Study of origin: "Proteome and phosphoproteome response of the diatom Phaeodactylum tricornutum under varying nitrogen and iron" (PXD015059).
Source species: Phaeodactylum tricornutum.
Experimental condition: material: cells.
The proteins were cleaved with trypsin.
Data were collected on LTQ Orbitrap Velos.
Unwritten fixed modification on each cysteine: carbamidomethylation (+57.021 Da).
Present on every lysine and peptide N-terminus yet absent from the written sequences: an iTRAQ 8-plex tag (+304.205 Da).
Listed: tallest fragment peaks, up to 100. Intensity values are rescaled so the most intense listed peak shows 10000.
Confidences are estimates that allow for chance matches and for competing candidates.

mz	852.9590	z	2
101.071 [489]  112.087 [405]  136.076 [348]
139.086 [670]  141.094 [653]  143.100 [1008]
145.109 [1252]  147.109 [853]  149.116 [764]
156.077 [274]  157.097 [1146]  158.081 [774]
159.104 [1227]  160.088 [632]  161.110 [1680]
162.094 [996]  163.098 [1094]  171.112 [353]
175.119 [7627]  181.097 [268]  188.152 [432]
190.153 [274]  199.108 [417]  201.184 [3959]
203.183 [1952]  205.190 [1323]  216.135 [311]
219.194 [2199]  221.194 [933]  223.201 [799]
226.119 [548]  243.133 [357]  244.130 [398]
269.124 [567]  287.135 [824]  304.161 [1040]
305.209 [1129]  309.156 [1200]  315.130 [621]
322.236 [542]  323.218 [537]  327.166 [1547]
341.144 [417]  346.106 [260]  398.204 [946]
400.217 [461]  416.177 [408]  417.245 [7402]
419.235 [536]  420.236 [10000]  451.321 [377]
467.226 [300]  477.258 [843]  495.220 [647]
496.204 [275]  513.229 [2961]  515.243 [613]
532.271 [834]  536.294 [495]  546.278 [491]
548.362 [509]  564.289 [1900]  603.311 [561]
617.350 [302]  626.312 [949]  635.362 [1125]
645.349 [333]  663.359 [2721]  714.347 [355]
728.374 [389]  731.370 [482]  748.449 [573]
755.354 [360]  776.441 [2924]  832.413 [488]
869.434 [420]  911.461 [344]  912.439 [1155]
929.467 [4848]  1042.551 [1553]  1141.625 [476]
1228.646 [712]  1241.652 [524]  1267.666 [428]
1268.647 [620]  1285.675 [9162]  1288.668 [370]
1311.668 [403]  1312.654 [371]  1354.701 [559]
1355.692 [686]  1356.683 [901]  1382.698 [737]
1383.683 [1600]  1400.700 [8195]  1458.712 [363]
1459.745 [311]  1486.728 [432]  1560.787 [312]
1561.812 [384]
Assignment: N(deam)GSVLPTQADIER - very strong, 99%
Chemical formula: C65[13C]7H121N20[15N]O26 | Share of listed intensity explained: 60% | Cleavages seen: 12 of 12 | Species: Phaeodactylum tricornutum | Precursor neutral mass: 1703.903 Da
Identified fragments: b1 = 420.236; y12 = 1285.675; y1 = 175.119; y3 = 417.245; y8 = 929.467; int. PTQAD = 513.229; b5 = 776.441; b4 = 663.359; b3 = 564.289; y9 = 1042.551; int. PTQ = 327.166; int. PTQ-H2O = 309.156; y8-NH3 = 912.439; a4 = 635.362; y2 = 304.161; int. PTQADI = 626.312; int. PTQA = 398.204; b2 = 477.258; y4 = 532.271; y2-NH3 = 287.135; y11 = 1228.646; int. QAD = 315.130; y12-NH3 = 1268.647; y4-NH3 = 515.243; a5 = 748.449; y5 = 603.311; int. GSV-H2O = 226.119; a3 = 536.294; b3-H2O = 546.278; Q immonium = 101.071; y7 = 832.413; y6 = 731.370; y10 = 1141.625; y3-NH3 = 400.217; y12-H2O = 1267.666; int. PT = 199.108; int. TQAD = 416.177; R-NH3 immonium = 112.087; int. GSV = 244.130; b10 = 1288.668; int. IE = 243.133; y6-NH3 = 714.347; int. PT-CO = 171.112; y8-H2O = 911.461; b4-H2O = 645.349; int. PT-H2O = 181.097